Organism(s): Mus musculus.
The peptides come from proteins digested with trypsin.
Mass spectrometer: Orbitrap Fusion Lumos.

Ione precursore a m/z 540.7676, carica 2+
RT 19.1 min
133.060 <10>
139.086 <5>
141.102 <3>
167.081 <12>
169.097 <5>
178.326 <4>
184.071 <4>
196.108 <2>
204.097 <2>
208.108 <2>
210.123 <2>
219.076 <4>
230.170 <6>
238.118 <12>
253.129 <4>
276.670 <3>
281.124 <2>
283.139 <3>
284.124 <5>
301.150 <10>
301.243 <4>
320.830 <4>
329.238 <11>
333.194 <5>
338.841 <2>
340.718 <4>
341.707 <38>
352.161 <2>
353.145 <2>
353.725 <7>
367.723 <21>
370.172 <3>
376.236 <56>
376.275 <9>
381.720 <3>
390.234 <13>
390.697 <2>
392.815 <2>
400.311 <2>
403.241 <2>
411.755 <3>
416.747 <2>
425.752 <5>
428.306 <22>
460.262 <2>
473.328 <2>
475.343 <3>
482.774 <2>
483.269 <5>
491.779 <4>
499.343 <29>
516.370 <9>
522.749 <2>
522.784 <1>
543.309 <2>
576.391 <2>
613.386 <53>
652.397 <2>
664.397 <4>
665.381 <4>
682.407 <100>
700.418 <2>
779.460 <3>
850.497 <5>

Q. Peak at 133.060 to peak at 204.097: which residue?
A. Observed difference: 71.037. Matching residue: alanine (A). Residue mass: 71.037.

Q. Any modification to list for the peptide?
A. Yes, the peptide is modified: a TMT 6/10/11-plex tag on the N-terminus and phosphorylation on S5.

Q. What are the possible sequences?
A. (tmt)-VVANS(ph)PAN
Confidence in the match: very high, 99%

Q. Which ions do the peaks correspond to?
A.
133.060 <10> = y1
139.086 <5> = ?
141.102 <3> = internal PA-CO
167.081 <12> = ?
169.097 <5> = internal PA
178.326 <4> = ?
184.071 <4> = ?
196.108 <2> = ?
204.097 <2> = y2
208.108 <2> = ?
210.123 <2> = ?
219.076 <4> = ?
230.170 <6> = intact tag
238.118 <12> = ?
253.129 <4> = ?
276.670 <3> = ?
281.124 <2> = ?
283.139 <3> = y3-H2O
284.124 <5> = y3-NH3
301.150 <10> = y3
301.243 <4> = a1
320.830 <4> = ?
329.238 <11> = b1
333.194 <5> = ?
338.841 <2> = ?
340.718 <4> = ?
341.707 <38> = ?
352.161 <2> = ?
353.145 <2> = ?
353.725 <7> = ?
367.723 <21> = ?
370.172 <3> = y4-H3PO4
376.236 <56> = ?
376.275 <9> = ?
381.720 <3> = ?
390.234 <13> = ?
390.697 <2> = ?
392.815 <2> = ?
400.311 <2> = a2
403.241 <2> = ?
411.755 <3> = ?
416.747 <2> = ?
425.752 <5> = ?
428.306 <22> = b2
460.262 <2> = ?
473.328 <2> = ?
475.343 <3> = ?
482.774 <2> = ?
483.269 <5> = ?
491.779 <4> = precursor-H3PO4++
499.343 <29> = b3
516.370 <9> = ?
522.749 <2> = ?
522.784 <1> = ?
543.309 <2> = ?
576.391 <2> = ?
613.386 <53> = b4
652.397 <2> = ?
664.397 <4> = ?
665.381 <4> = ?
682.407 <100> = b5-H3PO4
700.418 <2> = ?
779.460 <3> = b6-H3PO4
850.497 <5> = b7-H3PO4

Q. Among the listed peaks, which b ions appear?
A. b1, b2, b3 and b4.

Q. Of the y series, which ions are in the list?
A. y1, y2 and y3.

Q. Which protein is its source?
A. Isoform 2 of LIM domain-binding protein 3 (Ldb3, Q9JKS4-2), residues 108 to 115; it is shared, with other genes numbering 1.

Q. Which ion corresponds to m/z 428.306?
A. Peak m/z 428.306 -> b2: the first 2 residues (VV), charge 1+.